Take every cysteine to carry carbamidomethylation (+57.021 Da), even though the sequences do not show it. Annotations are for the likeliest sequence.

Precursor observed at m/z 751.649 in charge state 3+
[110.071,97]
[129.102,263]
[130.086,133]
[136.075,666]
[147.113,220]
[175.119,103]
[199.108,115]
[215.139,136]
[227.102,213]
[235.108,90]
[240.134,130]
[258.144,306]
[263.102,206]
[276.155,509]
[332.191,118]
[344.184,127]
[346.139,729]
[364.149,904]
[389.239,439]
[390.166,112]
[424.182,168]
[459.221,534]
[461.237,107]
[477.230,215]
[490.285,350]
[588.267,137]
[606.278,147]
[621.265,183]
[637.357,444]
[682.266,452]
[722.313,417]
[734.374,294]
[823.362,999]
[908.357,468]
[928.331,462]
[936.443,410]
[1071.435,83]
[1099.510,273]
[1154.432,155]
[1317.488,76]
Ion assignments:
* 129.102 = y1-H2O
* 130.086 = y1-NH3
* 136.075 = Imm-Y
* 147.113 = y1
* 332.191 = y3
* 390.166 = internal PEY
* 424.182 = internal DPPN
* 461.237 = y4
* 621.265 = y5
* 682.266 = internal PPNDEE
* 722.313 = y6
* 823.362 = y7
* 928.331 = b8
* 936.443 = y8
* 1099.510 = y9
* 1154.432 = b10
* 1317.488 = b11
First choice: MDPPNDEEPEYITTCENAK, 0.99
PTMs: only the fixed ones
Chemical formula: C93H141N23O38S2
Bond coverage: 9 of 18
Protein match: aralkylamine N-acetyltransferase (LOC409361, A0A7M7MPN3)
Position in protein: 81-99
Measured neutral mass: 2251.925 Da
Residues whose order the peaks leave open: M1-E8, P9-E10, N17-A18

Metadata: The sample was prepared from Apis mellifera. The protein sample was treated with trypsin for digestion. These spectra were measured on Q Exactive.